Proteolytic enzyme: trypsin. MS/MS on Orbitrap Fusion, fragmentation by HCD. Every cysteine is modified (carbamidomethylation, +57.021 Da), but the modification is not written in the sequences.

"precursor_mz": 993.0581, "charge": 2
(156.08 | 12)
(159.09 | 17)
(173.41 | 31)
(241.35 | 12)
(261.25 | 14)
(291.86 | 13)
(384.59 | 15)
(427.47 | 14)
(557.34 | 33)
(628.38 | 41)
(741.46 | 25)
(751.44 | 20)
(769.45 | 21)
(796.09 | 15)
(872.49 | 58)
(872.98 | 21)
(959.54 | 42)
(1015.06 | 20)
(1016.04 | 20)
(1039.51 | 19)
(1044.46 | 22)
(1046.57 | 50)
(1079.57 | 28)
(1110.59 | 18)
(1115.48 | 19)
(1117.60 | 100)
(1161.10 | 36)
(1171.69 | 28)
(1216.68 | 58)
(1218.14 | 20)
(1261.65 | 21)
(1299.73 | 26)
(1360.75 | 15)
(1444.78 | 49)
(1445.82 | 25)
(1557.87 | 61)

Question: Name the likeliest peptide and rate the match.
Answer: VTAGVIDLVASSMIAPTLAR, 99%

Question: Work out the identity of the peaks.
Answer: 557.34 [y5]; 628.38 [y6]; 741.46 [y7]; 751.44 [b8-H2O]; 769.45 [b8]; 959.54 [y9]; 1046.57 [y10]; 1117.60 [y11]; 1216.68 [y12]; 1444.78 [y14]; 1557.87 [y15]

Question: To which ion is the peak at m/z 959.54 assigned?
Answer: m/z 959.54: y9, the last 9 residues (SMIAPTLAR), charge 1+.